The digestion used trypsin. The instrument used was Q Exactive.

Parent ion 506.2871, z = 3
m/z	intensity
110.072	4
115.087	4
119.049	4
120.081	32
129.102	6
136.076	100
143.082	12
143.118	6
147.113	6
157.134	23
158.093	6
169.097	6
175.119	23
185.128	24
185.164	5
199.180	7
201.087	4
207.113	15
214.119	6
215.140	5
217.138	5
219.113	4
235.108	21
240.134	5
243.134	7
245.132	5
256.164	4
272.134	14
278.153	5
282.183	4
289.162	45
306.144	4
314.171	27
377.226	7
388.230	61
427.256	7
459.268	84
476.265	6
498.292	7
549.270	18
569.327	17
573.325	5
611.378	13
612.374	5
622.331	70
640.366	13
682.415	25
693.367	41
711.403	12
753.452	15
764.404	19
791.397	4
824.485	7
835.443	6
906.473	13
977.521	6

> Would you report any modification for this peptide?
None.

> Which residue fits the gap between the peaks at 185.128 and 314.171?
Here the gap is 129.043, a match for glutamate (E) with its residue mass of 129.043.

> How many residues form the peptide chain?
Number of residues: 16.

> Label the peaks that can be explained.
175.119	y1
289.162	y3
388.230	y4
459.268	y5
622.331	y6
693.367	y7
764.404	y8
835.443	y9
906.473	y10
977.521	y11
185.128	b2
314.171	b3
427.256	b4
611.378	b6
682.415	b7
753.452	b8
824.485	b9
158.093	y1-NH3
272.134	y3-NH3
157.134	a2
115.087	internal AA-CO
143.082	internal AA
201.087	internal AE
207.113	internal AY-CO
214.119	internal AAA
215.140	internal EL-CO
235.108	internal AY
243.134	internal EL
256.164	internal LAA
306.144	internal AAY
136.076	imm(Y)

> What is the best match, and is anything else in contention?
1. LAELLAAAAAYAVGGR: firm, 99%

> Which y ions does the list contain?
y1, y3, y4, y5, y6, y7, y8, y9, y10 and y11.